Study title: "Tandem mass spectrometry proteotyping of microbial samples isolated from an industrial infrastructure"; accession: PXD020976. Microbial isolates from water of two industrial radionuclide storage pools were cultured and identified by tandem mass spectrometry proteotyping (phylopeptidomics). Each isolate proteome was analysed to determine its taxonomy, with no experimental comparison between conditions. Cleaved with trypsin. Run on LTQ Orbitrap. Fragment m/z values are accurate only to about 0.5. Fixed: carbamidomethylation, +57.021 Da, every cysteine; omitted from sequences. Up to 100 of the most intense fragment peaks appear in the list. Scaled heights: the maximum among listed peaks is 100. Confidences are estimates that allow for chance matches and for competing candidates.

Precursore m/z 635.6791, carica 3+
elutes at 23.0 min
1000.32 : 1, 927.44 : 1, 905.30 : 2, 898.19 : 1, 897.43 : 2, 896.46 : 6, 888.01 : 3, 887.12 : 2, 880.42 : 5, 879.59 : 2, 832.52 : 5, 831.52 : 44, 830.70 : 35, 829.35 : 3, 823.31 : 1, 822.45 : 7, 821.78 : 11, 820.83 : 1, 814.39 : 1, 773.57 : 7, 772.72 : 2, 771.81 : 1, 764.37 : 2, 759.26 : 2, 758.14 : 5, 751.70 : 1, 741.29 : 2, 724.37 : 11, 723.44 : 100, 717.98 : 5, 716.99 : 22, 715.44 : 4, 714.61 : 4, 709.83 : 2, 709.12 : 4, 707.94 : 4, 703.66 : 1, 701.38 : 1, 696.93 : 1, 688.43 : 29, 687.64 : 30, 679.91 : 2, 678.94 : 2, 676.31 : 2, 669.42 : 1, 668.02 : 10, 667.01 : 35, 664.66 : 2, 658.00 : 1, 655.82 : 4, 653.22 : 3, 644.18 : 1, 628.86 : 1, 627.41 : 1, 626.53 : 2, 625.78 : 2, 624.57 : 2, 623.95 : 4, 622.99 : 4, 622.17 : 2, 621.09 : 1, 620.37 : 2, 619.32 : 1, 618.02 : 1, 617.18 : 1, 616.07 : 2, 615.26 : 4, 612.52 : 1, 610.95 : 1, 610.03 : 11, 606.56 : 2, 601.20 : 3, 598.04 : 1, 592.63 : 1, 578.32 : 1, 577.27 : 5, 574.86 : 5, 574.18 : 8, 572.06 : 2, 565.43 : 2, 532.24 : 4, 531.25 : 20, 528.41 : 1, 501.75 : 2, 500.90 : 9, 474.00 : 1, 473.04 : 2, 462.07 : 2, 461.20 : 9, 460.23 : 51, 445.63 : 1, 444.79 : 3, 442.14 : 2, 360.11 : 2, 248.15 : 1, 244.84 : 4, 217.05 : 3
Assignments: [(460.23, "y4"), (531.25, "y5 +A"), (653.22, "b6"), (687.64, "b12++"), (723.44, "b13++ +A"), (500.90, "b9++ or y9-H2O++"), (461.20, "y4 13C"), (532.24, "y5 13C")]
Candidate sequences: {"RQAISPSFLFNLAPDTK": "99%"}
Modified residues: none | Molecular formula: C87H137N23O25 | Calculated monoisotopic mass: 1904.0156 Da | Error: -0.1 ppm | Intensity explained: 36% | Bond coverage: 3 of 16 | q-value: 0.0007 | Neutral mass: 1904.015 Da